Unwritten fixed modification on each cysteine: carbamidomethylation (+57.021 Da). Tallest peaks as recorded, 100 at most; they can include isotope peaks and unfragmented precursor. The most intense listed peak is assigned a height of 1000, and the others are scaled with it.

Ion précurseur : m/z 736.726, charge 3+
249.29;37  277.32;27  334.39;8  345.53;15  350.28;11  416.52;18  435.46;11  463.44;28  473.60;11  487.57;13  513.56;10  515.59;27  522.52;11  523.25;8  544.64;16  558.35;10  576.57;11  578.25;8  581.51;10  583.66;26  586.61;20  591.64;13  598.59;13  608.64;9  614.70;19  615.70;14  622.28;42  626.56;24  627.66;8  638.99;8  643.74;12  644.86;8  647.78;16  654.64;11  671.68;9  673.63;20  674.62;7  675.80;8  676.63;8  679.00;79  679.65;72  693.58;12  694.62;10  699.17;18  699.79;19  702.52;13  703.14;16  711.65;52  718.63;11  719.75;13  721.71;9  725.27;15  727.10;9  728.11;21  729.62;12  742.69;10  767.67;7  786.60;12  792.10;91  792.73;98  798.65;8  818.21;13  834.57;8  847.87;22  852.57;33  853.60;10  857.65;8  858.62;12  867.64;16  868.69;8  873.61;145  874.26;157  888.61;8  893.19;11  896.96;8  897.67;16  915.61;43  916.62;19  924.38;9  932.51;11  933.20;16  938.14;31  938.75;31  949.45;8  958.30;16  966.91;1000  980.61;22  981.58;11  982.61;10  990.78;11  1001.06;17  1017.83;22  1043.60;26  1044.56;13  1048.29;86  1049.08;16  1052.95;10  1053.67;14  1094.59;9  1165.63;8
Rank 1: unidentified

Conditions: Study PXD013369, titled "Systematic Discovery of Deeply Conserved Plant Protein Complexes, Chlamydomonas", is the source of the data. The sample is from Chlamydomonas reinhardtii. The sample: run type: fraction series; material: whole cells; fraction: 50. The proteins had been digested by trypsin. For these spectra the fragmentation method was CID. MS2 resolution: low (0.5 m/z tolerance).